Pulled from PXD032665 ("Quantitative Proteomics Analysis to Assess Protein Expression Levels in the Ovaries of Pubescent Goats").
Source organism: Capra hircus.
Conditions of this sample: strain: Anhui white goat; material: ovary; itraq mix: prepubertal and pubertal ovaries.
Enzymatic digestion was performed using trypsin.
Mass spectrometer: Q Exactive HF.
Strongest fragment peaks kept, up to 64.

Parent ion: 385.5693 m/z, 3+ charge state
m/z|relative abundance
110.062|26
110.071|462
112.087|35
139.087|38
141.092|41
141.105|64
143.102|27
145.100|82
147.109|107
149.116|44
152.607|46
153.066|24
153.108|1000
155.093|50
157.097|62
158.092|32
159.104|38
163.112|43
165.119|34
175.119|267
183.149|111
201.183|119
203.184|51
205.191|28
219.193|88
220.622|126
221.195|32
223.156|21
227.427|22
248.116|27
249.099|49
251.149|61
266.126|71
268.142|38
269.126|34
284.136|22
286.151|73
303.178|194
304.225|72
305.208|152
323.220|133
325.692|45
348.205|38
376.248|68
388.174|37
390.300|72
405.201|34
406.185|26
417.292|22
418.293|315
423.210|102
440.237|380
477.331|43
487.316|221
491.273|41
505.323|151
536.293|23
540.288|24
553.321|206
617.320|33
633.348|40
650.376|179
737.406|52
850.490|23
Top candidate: [+304.2054]-LSPLHQR
Match probability: 99%
Modified residues: an iTRAQ 8-plex tag on the N-terminus | Formula: C44[13C]7H87N16[15N]O13 | Intensity explained: 49% | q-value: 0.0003 | Protein: Proteasome subunit beta type-9 (PSMB9, A0A452FJ12) | Residues: 51-57 | Order taken from the database: none
Fragment assignments: [(175.12, "y1"), (303.18, "y2"), (440.24, "y3"), (220.62, "y3 2+"), (553.32, "y4"), (650.38, "y5"), (325.69, "y5 2+"), (737.41, "y6"), (418.29, "b1"), (158.09, "y1-NH3"), (286.15, "y2-NH3"), (423.21, "y3-NH3"), (536.29, "y4-NH3"), (633.35, "y5-NH3"), (487.32, "b2-H2O"), (390.30, "a1"), (477.33, "a2"), (223.16, "int(LH-CO)"), (251.15, "int(LH)"), (266.13, "int(HQ)"), (348.21, "int(PLH)"), (110.07, "imm(H)"), (112.09, "imm(R-NH3)")]